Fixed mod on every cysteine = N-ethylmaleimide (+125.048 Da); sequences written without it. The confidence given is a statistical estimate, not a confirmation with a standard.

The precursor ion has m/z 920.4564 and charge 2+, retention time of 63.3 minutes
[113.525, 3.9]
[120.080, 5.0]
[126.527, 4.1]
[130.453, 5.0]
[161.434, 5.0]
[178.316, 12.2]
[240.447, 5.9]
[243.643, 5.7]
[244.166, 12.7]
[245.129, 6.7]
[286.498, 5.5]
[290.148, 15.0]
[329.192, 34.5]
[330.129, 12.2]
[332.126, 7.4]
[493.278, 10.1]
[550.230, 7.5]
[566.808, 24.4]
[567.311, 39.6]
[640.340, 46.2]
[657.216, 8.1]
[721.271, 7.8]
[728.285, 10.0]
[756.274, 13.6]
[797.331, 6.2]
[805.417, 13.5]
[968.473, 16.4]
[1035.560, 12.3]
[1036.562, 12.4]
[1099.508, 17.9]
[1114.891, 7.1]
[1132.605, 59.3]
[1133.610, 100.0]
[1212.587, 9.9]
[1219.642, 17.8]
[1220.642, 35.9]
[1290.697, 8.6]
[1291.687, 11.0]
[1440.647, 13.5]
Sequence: AAFMEASPPQGIPVDGPR - 90%
Mods: none
Mass error: -0.1 ppm
Bond coverage: 7 of 17
Species: Rhodotorula toruloides
Precursor neutral mass: 1838.898 Da
Order not fixed by the main ion series: A1-F3, M4-E5, P9-I12, P13-D15, G16-R18
Peaks accounted for:
[113.525, 3.9] ?
[120.080, 5.0] F immonium
[126.527, 4.1] ?
[130.453, 5.0] ?
[161.434, 5.0] ?
[178.316, 12.2] ?
[240.447, 5.9] ?
[243.643, 5.7] ?
[244.166, 12.7] ?
[245.129, 6.7] ?
[286.498, 5.5] ?
[290.148, 15.0] b3
[329.192, 34.5] y3
[330.129, 12.2] ?
[332.126, 7.4] int. MEA
[493.278, 10.1] int. PPQGI
[550.230, 7.5] b5
[566.808, 24.4] y11²⁺
[567.311, 39.6] ?
[640.340, 46.2] y6
[657.216, 8.1] ?
[721.271, 7.8] ?
[728.285, 10.0] ?
[756.274, 13.6] ?
[797.331, 6.2] ?
[805.417, 13.5] ?
[968.473, 16.4] ?
[1035.560, 12.3] y10
[1036.562, 12.4] y10 iso1
[1099.508, 17.9] ?
[1114.891, 7.1] ?
[1132.605, 59.3] y11
[1133.610, 100.0] ?
[1212.587, 9.9] ?
[1219.642, 17.8] y12
[1220.642, 35.9] ?
[1290.697, 8.6] y13
[1291.687, 11.0] ?
[1440.647, 13.5] ?

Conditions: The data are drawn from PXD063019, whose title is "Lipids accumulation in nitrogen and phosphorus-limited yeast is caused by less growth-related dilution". The study's record names Yarrowia lipolytica and Rhodotorula toruloides. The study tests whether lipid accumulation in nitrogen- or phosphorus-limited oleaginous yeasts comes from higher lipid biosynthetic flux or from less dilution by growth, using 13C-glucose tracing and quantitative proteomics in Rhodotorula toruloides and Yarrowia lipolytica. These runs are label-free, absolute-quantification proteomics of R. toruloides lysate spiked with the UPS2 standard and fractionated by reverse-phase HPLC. Cryomilled cells lysed in SDS, reduced, NEM-alkylated, methanol-chloroform precipitated, UPS2 spiked, LysC/trypsin digested, medium-pH reverse-phase fractionated into 24 fractions; label-free DDA on nLC-1200 with Orbitrap Fusion Lumos, 90-min gradient. Conditions of this sample: strain: IFO0880; material: cells; method: label-free data-dependent acquisition, Orbitrap Fusion Lumos. Digested with trypsin. Dissociation method: HCD.